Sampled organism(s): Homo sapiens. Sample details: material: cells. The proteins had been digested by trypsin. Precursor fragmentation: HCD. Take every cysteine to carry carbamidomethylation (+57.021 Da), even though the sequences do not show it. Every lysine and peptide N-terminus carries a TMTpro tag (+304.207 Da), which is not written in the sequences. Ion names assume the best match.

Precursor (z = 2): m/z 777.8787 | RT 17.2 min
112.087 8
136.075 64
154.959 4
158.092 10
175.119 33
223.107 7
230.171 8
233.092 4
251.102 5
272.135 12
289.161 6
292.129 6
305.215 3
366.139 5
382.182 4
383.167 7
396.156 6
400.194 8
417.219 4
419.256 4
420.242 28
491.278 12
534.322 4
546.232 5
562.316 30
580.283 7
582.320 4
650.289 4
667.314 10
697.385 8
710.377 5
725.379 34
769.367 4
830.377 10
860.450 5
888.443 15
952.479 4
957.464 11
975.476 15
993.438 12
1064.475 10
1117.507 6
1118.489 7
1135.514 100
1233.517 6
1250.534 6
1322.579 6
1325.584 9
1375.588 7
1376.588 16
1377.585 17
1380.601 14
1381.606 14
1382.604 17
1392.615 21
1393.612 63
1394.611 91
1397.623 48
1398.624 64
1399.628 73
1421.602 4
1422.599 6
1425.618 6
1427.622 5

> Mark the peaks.
imm. R-17 (112.09); imm. Y (136.08); y1-17 (158.09); y1 (175.12); internal-YS-28 (223.11); internal-YS-18 (233.09); internal-YS (251.10); y2-17 (272.14); y2 (289.16); internal-YQ (292.13); intact tag (305.22); y3-17 (400.19); y3 (417.22); b1 (420.24); b2 (491.28); a3 (534.32); b3 (562.32); y4 (580.28); y5-17 (650.29); y5 (667.31); a4 (697.39); b4 (725.38); precursor-17^2+ (769.37); y6 (830.38); a5 (860.45); b5 (888.44); b6-18 (957.46); b6 (975.48); y7 (993.44); y8 (1064.48); y9-18 (1117.51); y9-17 (1118.49); y9 (1135.51)

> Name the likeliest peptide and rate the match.
DAAYYSYQNR
Assignment confidence: high, 99%

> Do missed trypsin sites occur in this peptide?
There are none.

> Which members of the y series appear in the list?
y1, y2, y3, y4, y5, y6, y7, y8 and y9.

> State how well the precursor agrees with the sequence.
Calculation gives m/z 777.8790, hence an error of -0.4 ppm.

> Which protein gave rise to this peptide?
CREB-binding protein (CREBBP, Q92793), residues 1224 to 1233.